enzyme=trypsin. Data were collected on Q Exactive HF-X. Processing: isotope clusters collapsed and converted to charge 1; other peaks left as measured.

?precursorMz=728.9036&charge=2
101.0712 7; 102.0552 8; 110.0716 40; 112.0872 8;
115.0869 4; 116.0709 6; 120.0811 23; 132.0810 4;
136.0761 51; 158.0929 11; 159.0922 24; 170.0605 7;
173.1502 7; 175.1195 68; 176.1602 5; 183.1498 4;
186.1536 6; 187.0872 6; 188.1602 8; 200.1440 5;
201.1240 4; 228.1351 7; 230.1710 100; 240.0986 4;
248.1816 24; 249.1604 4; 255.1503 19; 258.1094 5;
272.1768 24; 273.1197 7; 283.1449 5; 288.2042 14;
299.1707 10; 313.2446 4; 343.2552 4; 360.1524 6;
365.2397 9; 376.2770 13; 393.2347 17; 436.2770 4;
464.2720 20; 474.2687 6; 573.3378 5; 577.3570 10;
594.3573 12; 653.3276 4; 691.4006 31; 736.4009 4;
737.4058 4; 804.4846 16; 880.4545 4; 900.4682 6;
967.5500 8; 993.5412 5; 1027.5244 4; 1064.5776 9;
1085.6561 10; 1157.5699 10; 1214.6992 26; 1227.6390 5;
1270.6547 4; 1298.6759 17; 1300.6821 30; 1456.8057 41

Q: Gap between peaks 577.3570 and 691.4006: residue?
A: With a residue mass of 114.0429, asparagine (N) matches the gap of 114.0436.

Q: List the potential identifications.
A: {"[+229.1629]-YAINIYLSDR": "99%"}

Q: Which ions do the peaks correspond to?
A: 230.1710 whole tag; 175.1195 y1; 136.0761 imm Y; 1456.8057 p; 691.4006 b4; 464.2720 b2; 393.2347 b1; 804.4846 b5; 158.0929 y1-NH3; 577.3570 b3; 299.1707 internal AIN; 365.2397 a1; 1064.5776 y9; 112.0872 imm R-NH3; 967.5500 b6; 273.1197 y2-NH3; 360.1524 y3-NH3; 993.5412 y8; 880.4545 y7; 436.2770 a2; 653.3276 y5

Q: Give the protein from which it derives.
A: Polypeptide N-acetylgalactosaminyltransferase 4 (GALNT4, Q8N4A0), residues 100 to 109.

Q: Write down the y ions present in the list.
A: y1, y5, y7, y8 and y9.

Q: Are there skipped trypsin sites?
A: Count: 0.